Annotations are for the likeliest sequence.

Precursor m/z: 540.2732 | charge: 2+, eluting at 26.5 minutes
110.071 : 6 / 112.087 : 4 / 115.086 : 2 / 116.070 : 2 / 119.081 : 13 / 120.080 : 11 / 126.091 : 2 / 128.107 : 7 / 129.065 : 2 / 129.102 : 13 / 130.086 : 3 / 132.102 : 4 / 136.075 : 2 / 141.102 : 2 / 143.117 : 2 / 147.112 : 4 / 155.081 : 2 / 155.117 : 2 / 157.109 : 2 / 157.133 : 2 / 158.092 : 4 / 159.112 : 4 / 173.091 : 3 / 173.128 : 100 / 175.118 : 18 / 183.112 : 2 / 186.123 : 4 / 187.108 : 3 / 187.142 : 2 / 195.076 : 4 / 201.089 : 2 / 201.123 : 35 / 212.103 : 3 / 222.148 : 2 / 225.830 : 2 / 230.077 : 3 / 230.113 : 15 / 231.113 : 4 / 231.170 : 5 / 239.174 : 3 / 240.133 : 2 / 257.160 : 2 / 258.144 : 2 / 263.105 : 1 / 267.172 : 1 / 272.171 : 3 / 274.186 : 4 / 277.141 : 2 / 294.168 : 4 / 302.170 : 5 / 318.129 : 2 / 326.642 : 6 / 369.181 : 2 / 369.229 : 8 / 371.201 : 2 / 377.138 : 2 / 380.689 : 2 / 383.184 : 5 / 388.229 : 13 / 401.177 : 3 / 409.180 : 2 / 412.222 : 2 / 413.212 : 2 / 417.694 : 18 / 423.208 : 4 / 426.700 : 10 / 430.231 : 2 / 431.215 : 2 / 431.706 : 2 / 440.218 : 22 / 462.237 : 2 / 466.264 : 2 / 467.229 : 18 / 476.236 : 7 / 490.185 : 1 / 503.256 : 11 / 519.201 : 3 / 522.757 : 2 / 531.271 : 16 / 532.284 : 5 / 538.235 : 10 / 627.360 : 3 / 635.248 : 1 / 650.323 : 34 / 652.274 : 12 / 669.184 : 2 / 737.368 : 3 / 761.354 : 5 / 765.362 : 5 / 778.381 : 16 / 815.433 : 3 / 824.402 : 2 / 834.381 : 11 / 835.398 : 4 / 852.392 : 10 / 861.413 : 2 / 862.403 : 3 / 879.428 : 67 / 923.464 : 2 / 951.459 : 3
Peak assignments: y1 175.118 | y2 274.186 | y3 388.229 | y4 503.256 | y5 650.323 | y6 778.381 | y7 879.428 | y7(2+) 440.218 | b2 201.123 | b3 302.170 | b4 430.231 | y1-H2O 157.109 | y1-NH3 158.092 | y2-NH3 257.160 | y3-NH3 371.201 | y6-NH3 761.354 | y6-H2O(2+) 380.689 | y7-H2O 861.413 | y7-NH3 862.403 | y7-H2O(2+) 431.215 | y7-NH3(2+) 431.706 | b2-H2O 183.112 | b4-H2O 412.222 | a2 173.128 | prec-H2O(2+) 531.271 | int(TQ-H2O) 212.103 | int(DN) 230.077 | int(TQ) 230.113 | immonium R-NH3 112.087 | immonium F 120.080
Candidate sequences:
1) TVTQFDNVR	0.99
Mods: none; Elemental formula: C46H74N14O16; Theoretical neutral mass: 1078.5407 Da; Precursor error: -8.2 ppm; Share of listed intensity explained: 58%; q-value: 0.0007; Taxon: Homo sapiens; Precursor neutral mass: 1078.532 Da; Peptide ends: one end was not made by the enzyme

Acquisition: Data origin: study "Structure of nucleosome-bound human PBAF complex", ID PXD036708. The sample under study is from Homo sapiens. Sample conditions: strain: Expi293F; material: purified recombinant PBAF complex bound to acetylated nucleosome; treatment: DSS cross-linking with ADP-BeF3. Protein digestion was performed with trypsin. Data were collected with HCD fragmentation on Q Exactive.